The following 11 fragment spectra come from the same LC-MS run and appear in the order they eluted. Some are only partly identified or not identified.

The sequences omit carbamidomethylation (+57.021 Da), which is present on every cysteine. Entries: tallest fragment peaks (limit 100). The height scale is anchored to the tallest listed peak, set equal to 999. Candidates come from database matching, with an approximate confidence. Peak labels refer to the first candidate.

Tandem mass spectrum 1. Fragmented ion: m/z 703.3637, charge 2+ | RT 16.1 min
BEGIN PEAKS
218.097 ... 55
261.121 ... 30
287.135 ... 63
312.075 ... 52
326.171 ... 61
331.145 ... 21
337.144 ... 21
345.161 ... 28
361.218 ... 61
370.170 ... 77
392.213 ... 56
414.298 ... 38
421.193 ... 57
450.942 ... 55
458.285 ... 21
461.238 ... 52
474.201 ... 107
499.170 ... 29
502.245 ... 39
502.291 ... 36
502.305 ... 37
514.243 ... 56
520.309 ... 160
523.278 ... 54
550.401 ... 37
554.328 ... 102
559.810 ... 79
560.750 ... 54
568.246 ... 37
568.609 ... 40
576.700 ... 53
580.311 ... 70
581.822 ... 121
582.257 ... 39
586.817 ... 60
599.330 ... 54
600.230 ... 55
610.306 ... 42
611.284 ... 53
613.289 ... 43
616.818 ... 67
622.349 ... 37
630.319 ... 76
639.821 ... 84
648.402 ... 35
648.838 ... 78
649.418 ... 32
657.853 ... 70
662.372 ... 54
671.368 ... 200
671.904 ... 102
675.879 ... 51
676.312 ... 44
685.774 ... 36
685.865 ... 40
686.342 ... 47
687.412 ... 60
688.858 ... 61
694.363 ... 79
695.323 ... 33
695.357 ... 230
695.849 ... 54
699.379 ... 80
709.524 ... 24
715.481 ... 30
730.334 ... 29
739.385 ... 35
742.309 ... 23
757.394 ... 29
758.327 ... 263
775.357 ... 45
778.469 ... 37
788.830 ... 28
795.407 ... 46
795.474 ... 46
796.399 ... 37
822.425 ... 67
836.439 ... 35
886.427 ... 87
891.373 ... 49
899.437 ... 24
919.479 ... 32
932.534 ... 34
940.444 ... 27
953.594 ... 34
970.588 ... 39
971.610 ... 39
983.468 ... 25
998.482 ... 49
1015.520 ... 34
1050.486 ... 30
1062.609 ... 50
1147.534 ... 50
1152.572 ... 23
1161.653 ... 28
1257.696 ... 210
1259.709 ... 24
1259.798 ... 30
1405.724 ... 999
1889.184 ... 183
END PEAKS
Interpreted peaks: 1405.724: prec, 758.327: b6, 671.368: prec-64^2+, 520.309: y4, 474.201: b4, 886.427: b7, 694.363: prec-18^2+, 630.319: b10^2+, 822.425: b7-64, 795.474: y6, 502.305: y4-18, 648.402: y5, 932.534: y7, 919.479: b8-64, 730.334: a6, 1161.653: y9, 983.468: b8
Putative IDs:
  M(ox)PTQHFKPYLK 90%
Calculated mass: 1404.7224 Da; Precursor error: -6.8 ppm; Cleavages seen: 7 of 10; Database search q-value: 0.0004

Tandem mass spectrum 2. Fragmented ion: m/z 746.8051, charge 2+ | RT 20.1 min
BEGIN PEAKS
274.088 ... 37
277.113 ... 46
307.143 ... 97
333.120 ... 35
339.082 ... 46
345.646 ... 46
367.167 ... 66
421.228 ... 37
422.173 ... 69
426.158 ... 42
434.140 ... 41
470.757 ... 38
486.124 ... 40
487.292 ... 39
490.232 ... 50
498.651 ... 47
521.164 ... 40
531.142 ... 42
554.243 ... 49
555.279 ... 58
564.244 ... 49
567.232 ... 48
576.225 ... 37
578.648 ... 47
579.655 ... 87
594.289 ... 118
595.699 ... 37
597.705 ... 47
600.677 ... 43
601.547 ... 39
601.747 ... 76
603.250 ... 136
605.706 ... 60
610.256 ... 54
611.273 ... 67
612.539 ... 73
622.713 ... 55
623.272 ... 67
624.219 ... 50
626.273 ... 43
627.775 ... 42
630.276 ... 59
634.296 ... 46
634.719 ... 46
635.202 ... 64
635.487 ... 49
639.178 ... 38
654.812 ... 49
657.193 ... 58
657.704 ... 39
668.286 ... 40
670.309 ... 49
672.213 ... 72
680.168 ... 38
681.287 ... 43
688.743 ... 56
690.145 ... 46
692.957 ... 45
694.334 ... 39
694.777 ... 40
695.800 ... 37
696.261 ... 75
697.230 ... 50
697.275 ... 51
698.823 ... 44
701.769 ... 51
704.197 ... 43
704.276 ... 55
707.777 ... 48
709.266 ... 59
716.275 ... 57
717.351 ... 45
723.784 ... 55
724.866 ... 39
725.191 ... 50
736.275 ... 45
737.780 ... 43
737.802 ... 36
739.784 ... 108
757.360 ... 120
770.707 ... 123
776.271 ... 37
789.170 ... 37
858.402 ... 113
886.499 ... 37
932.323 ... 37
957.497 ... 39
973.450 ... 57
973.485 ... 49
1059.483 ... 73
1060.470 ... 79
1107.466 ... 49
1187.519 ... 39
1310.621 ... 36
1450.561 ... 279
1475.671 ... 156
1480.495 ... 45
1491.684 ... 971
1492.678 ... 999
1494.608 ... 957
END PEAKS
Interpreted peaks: 757.360: y6, 594.289: y5, 858.402: y7, 307.143: y2, 601.747: y10-17^2+, 1059.483: y9, 635.202: b6, 610.256: y10^2+, 490.232: y4-17, 521.164: b5, 737.802: prec-18^2+
Putative IDs:
  TGDCSNTYSSLCK 90%
Calculated mass: 1491.5970 Da; Precursor error: -0.9 ppm; Cleavages seen: 7 of 12; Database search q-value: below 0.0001

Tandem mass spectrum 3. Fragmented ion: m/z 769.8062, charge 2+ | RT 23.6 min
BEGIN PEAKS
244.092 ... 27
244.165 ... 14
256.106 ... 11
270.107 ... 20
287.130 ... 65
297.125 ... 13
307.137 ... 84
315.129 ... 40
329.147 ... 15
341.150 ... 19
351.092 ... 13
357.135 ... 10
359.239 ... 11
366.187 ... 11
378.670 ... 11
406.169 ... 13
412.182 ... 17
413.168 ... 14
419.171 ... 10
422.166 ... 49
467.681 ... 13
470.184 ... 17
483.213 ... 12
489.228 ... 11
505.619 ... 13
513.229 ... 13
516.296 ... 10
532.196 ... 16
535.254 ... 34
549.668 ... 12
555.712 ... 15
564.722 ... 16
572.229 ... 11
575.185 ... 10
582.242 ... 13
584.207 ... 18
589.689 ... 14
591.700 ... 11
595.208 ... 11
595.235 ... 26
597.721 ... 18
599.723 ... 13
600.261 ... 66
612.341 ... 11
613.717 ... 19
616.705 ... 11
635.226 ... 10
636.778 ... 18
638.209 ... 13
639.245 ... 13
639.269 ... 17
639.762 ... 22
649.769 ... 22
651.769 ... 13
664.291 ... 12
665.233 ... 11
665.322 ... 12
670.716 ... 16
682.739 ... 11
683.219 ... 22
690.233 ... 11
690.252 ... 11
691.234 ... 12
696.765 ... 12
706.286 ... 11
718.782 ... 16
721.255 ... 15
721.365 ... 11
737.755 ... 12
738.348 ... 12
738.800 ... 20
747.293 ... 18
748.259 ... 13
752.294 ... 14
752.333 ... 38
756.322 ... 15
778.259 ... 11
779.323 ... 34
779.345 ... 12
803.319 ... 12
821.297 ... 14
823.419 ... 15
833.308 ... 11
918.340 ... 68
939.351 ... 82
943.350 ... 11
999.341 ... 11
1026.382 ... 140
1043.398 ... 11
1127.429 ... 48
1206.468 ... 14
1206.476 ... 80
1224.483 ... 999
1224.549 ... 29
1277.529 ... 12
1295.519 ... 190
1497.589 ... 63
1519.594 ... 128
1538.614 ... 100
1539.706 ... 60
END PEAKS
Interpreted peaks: 1224.483: y10, 1295.519: y11, 1026.382: y8, 1538.614: prec, 939.351: y7, 1206.476: y10-18, 600.261: b7, 422.166: y3, 1127.429: y9, 315.129: b4, 535.254: y4, 779.323: y6, 244.092: b3, 470.184: y7^2+, 412.182: b5, 555.712: y9-17^2+, 513.229: b6, 696.765: y12-18^2+, 664.291: y5, 690.233: int. PTSCDE
Putative IDs:
  GADAPTSCDELDCK 99%
Calculated mass: 1537.6025 Da; Precursor error: -3.0 ppm; Cleavages seen: 9 of 13; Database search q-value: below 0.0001

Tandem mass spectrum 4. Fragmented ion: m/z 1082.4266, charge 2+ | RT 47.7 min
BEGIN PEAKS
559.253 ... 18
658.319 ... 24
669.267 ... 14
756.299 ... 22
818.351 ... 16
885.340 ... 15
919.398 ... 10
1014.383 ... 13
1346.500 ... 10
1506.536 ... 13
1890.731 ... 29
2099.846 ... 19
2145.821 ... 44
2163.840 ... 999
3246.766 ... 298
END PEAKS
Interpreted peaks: 2163.840: prec, 1890.731: y16, 658.319: b6, 756.299: y6, 559.253: b5, 818.351: b7, 885.340: y7, 669.267: y5, 1014.383: y8, 1506.536: y12, 919.398: b8, 1346.500: y11
Putative IDs:
  LCLGDVCTCAEESCSM(ox)QK 90%
Calculated mass: 2162.8411 Da; Precursor error: -1.1 ppm; Cleavages seen: 9 of 17; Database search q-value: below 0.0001

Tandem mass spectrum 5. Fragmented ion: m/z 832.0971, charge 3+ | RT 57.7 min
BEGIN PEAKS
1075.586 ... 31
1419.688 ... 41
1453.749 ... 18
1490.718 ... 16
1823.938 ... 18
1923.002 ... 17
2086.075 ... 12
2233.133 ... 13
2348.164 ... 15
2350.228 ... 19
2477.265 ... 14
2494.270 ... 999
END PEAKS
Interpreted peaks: 2494.270: prec, 1419.688: y12, 1075.586: b10, 1453.749: b14, 1823.938: b17, 1923.002: b18, 1490.718: y13, 2348.164: b21, 2233.133: b20, 2086.075: b19
Putative IDs:
  RKGEGISLYAPSHGLQEVYFDK 90%
Calculated mass: 2493.2652 Da; Precursor error: +1.7 ppm; Cleavages seen: 8 of 21; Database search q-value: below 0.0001

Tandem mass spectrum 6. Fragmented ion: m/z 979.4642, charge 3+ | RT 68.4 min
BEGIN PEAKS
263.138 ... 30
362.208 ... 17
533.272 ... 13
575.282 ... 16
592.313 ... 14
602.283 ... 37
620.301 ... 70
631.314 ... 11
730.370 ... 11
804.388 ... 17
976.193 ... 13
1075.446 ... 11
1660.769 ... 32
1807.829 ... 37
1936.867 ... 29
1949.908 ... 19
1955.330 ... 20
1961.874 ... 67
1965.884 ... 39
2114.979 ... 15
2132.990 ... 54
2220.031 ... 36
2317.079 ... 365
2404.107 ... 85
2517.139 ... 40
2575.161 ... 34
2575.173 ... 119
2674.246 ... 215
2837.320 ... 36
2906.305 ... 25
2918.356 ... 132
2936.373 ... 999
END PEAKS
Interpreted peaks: 2936.373: prec, 2317.079: y21, 2674.246: y25, 2575.173: y24, 2404.107: y22, 620.301: b6, 2132.990: y19, 1807.829: y16, 602.283: b6-18, 2220.031: y20, 2837.320: y26, 1660.769: y15, 263.138: b2, 1936.867: y17, 804.388: b8, 362.208: b3, 2114.979: y19-18, 533.272: b5, 631.314: y6
Putative IDs:
  VYVGNSPSPVEFNSNDLHSYVVANDGR 90%
Calculated mass: 2935.3737 Da; Precursor error: -1.0 ppm; Cleavages seen: 11 of 26; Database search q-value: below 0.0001

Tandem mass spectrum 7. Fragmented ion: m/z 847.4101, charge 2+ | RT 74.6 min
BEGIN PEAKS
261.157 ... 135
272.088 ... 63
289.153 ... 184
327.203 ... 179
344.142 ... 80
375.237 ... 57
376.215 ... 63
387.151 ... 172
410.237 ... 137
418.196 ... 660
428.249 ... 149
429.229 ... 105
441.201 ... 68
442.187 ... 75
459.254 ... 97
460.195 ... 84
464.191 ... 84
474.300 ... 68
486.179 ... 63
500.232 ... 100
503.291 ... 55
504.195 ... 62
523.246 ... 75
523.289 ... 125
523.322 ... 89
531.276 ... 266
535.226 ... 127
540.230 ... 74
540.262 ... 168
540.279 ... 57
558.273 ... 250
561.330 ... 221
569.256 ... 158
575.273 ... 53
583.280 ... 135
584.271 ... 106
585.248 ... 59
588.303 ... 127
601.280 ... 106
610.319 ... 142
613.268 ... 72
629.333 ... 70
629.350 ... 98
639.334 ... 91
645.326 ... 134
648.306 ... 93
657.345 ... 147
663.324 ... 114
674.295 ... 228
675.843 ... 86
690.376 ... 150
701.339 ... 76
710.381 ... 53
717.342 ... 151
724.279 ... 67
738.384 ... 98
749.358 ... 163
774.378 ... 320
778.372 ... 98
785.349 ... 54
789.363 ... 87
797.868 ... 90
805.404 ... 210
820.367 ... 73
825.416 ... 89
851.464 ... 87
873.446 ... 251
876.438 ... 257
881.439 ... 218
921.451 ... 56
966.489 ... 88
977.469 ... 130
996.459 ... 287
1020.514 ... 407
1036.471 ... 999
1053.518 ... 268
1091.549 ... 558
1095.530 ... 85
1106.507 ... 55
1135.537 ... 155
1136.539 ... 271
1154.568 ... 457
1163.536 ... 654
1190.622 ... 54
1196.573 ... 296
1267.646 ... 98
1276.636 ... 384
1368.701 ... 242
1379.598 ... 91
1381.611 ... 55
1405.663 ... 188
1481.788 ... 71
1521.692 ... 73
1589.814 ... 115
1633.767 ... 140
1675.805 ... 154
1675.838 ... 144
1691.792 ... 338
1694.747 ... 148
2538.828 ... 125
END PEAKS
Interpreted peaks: 1091.549: y9, 1020.514: y8, 774.378: y6, 873.446: y7, 674.295: b7, 645.326: y5, 459.254: y4, 639.334: y11^2+, 486.179: b5-18, 504.195: b5, 585.248: b6-18, 1190.622: y10
Putative IDs:
  DVSDSVAFVEWTNPK 90%
Calculated mass: 1692.7995 Da; Precursor error: +3.6 ppm; Cleavages seen: 8 of 14; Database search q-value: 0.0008
Likely also present: TLVDEVCADESVLSR (2+), giving 375.237: y3, 474.300: y4, 558.273: b5, 657.345: b6, 690.376: y6, 805.404: y7, 876.438: y8, 1036.471: y9, 1135.537: y10

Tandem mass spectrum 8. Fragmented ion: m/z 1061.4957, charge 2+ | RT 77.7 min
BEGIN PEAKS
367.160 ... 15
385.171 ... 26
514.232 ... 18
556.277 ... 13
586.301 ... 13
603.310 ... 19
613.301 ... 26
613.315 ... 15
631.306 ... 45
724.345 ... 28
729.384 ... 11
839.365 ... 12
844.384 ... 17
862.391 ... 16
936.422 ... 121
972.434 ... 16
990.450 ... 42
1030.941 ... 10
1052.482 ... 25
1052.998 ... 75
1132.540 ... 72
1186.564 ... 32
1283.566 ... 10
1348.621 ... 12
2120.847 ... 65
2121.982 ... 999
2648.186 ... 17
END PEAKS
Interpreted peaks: 2121.982: prec, 936.422: y7, 1132.540: y9, 631.306: b6, 990.450: b11, 1186.564: b13, 724.345: y5, 385.171: b4, 613.301: b6-18, 1052.482: prec-18^2+, 603.310: a6, 514.232: b5-18, 844.384: b9-18, 972.434: b11-18, 862.391: b9, 367.160: b4-18, 839.365: y6
Putative IDs:
  EPSAFVGSSGAPVPDTFDWR 90%
Calculated mass: 2120.9803 Da; Precursor error: -1.6 ppm; Cleavages seen: 7 of 19; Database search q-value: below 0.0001

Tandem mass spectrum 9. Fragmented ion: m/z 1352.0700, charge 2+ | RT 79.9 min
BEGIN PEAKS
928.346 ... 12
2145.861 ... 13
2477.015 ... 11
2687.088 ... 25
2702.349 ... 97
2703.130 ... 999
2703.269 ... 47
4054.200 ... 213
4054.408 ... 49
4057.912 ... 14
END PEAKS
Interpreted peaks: 2703.130: prec, 2145.861: y18, 928.346: y7
Putative IDs:
  VQCGLPDINAAYCEAINCCFDGR 60%

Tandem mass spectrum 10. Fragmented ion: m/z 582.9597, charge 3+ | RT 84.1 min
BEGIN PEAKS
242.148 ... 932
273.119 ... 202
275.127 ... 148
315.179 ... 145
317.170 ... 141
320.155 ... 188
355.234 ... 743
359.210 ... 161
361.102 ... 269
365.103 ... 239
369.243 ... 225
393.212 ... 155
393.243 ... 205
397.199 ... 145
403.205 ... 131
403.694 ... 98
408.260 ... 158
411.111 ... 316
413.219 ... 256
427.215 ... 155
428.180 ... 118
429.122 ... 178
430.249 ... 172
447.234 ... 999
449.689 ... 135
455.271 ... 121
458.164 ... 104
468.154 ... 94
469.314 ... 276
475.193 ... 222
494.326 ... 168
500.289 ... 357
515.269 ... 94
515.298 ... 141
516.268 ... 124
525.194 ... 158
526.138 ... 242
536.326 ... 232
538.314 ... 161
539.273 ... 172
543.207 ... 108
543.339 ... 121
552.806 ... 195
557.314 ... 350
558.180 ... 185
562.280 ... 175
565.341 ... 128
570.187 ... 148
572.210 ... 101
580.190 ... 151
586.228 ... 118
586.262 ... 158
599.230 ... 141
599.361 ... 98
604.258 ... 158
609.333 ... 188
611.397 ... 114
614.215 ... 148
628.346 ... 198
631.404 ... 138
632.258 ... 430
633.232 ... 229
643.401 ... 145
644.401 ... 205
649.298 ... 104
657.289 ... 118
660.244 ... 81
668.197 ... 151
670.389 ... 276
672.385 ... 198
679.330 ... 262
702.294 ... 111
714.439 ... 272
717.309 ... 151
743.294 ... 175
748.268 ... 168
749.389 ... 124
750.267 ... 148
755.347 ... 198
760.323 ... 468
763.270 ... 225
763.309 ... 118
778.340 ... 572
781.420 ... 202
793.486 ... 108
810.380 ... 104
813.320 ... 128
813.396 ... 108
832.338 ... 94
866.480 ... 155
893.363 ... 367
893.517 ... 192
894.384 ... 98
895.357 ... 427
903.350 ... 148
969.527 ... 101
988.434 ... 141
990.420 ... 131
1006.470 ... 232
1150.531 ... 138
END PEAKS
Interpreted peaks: 447.234: y3, 242.148: b2, 355.234: b3, 778.340: y6, 760.323: y6-18, 632.258: y5-17, 893.363: y7, 670.389: b6, 273.119: y4-17^2+, 315.179: y2-18, 988.434: y8-18, 649.298: y5, 969.527: b9, 599.361: b5
Putative IDs:
  LQIIMAALDESDNWK 99%
Calculated mass: 1745.8658 Da; Precursor error: -4.9 ppm; Cleavages seen: 8 of 14; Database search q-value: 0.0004

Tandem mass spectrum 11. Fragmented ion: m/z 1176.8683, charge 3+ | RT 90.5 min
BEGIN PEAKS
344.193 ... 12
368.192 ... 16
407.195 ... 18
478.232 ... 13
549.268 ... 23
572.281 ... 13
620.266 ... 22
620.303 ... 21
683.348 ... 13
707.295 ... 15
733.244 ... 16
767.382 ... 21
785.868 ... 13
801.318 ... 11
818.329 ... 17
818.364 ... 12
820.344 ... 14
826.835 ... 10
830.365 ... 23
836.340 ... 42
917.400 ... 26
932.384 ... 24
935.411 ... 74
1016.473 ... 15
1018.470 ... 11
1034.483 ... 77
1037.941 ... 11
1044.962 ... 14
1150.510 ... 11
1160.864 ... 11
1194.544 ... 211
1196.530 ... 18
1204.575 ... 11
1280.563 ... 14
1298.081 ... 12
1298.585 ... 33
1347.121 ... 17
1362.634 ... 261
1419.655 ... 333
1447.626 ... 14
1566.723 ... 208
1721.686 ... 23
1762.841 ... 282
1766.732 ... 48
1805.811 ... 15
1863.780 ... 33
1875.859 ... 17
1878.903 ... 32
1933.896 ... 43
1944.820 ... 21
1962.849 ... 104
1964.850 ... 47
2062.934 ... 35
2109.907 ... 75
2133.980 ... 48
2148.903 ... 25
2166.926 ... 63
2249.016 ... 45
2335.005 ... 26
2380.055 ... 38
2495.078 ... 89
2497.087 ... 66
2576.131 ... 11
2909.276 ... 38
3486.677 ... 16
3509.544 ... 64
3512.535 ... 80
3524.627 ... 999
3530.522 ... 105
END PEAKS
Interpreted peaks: 1419.655: y15, 1762.841: y18, 1362.634: y14, 1194.544: y12, 1566.723: y16, 1962.849: b19, 2495.078: y25, 1034.483: b10, 2109.907: b20, 935.411: b9, 2166.926: b21, 2133.980: y22, 1766.732: b17, 2249.016: y23, 1933.896: y20, 836.340: b8, 2380.055: y24, 2909.276: b29, 2062.934: y21, 1863.780: b18, 2335.005: b23, 917.400: b9-18, 2148.903: b21-18, 549.268: y5, 620.266: b6, 620.303: y6, 767.382: y7, 1944.820: b19-18, 407.195: y3, 1347.121: y27^2+, 818.329: b8-18, 368.192: int. GNPV, 707.295: b7, 1016.473: b10-18, 1280.563: b12, 478.232: y4, 2576.131: b26
Putative IDs:
  TTGCSLSEVVDMDAEGNPVFGPAPGSDAFAAAMEK 90%
Calculated mass: 3527.5531 Da; Precursor error: +8.5 ppm; Cleavages seen: 22 of 34; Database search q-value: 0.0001

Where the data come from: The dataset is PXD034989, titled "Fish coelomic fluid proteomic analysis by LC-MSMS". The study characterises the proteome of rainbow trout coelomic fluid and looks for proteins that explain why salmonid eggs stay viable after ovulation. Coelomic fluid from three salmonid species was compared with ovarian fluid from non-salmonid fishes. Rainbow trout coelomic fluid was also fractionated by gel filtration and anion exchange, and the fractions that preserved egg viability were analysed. Peptides were produced with trypsin as the protease. Note that the instrument was timsTOF Pro.